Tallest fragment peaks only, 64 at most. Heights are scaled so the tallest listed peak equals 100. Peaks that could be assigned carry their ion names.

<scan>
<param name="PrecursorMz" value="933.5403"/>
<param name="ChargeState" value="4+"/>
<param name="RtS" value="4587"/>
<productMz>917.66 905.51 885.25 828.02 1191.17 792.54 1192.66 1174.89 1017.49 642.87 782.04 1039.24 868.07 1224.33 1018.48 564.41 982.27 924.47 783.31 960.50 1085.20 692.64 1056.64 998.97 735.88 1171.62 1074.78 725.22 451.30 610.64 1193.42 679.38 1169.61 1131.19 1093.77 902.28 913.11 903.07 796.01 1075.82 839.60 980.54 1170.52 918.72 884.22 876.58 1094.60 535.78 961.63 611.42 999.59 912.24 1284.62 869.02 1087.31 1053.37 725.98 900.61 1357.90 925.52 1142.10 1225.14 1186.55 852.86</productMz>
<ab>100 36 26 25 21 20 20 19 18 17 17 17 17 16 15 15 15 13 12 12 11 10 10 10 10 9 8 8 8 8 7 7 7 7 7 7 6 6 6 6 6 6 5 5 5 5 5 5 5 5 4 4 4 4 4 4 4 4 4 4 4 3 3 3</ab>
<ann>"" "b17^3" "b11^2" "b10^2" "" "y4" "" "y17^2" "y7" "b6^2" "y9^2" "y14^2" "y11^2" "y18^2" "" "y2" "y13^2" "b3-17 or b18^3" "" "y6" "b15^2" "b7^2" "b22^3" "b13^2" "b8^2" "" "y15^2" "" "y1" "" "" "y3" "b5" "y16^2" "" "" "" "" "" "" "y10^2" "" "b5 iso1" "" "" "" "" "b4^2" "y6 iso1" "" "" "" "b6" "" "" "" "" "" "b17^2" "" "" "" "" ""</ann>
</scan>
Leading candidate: (tmtpro)-M(ox)K(tmtpro)GEVDVSLANVEGDLK(tmtpro)GPALDIK(tmtpro)
Confidence in the match: 0.99
Elemental formula: C140[13C]28H284N32[15N]8O50S
Bonds covered: 17 of 23
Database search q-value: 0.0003
Neutral mass: 3730.132 Da

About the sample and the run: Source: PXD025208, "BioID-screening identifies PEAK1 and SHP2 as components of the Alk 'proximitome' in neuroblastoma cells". The biological source of the sample is Homo sapiens. Digestion: trypsin. Acquired on Orbitrap Fusion Lumos with CID. Low-resolution MS/MS; allow 0.5 m/z on fragment masses.